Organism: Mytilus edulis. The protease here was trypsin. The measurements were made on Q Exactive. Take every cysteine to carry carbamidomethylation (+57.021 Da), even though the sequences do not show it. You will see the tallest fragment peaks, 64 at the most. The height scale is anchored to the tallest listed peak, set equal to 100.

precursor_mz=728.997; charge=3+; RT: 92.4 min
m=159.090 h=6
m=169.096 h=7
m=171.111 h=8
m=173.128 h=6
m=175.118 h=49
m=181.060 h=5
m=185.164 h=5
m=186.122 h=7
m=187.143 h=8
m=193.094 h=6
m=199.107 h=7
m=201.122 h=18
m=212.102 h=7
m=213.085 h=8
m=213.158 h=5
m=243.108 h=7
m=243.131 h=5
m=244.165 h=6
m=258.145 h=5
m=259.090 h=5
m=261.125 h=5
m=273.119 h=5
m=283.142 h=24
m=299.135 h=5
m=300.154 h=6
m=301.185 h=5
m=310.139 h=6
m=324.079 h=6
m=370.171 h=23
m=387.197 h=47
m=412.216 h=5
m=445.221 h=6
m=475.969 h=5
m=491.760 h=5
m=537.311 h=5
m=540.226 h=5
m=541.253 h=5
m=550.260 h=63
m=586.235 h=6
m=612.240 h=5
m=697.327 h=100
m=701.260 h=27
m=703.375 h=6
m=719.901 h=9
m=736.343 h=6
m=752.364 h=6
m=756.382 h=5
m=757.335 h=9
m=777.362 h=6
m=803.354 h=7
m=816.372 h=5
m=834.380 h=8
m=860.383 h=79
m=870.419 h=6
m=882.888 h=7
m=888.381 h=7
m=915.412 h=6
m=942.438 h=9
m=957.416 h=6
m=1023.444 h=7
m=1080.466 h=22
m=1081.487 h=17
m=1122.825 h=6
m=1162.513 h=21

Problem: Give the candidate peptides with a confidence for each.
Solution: LKPTEEEDYGYYFYPDR (prob. 99%)

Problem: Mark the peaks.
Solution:
171.111 → internal PT-CO
175.118 → y1
199.107 → internal PT
213.085 → internal PD
259.090 → internal EE
273.119 → y2-NH3
370.171 → y3-NH3
387.197 → y3
550.260 → y4
586.235 → internal PTEEE
697.327 → y5
701.260 → internal PTEEED
860.383 → y6
942.438 → b8
1023.444 → y7
1080.466 → y8
1162.513 → b10